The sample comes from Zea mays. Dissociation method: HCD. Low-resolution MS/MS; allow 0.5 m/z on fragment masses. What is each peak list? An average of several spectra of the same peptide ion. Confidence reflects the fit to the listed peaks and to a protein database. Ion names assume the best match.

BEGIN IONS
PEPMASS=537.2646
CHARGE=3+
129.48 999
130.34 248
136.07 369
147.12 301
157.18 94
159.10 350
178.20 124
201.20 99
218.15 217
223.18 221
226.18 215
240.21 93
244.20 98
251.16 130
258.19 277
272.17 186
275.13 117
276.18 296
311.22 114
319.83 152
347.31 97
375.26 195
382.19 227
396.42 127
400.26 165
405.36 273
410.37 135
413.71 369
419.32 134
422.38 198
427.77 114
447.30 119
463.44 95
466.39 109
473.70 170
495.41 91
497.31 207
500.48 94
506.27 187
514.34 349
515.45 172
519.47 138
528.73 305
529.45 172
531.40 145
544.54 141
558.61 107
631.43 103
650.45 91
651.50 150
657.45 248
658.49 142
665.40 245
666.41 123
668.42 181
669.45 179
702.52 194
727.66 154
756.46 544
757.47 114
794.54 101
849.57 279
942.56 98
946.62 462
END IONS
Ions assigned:
* 136.07 = immonium Y
* 147.12 = y1
* 159.10 = immonium W
* 258.19 = y2-H2O
* 276.18 = y2
* 375.26 = y3
* 382.19 = b3
* 427.77 = b7^2
* 497.31 = b4
* 500.48 = y8^2
* 506.27 = y4
* 531.40 = p-H2O^3
* 668.42 = b6
* 727.66 = y12^2
* 756.46 = y6
* 757.47 = y6 13C
* 942.56 = y7
Ranking: {"RKPDNGWSYMVEK": "99%"}
Molecular formula: C71H108N20O21S
Monoisotopic mass: 1608.7719 Da
Intensity explained: 30%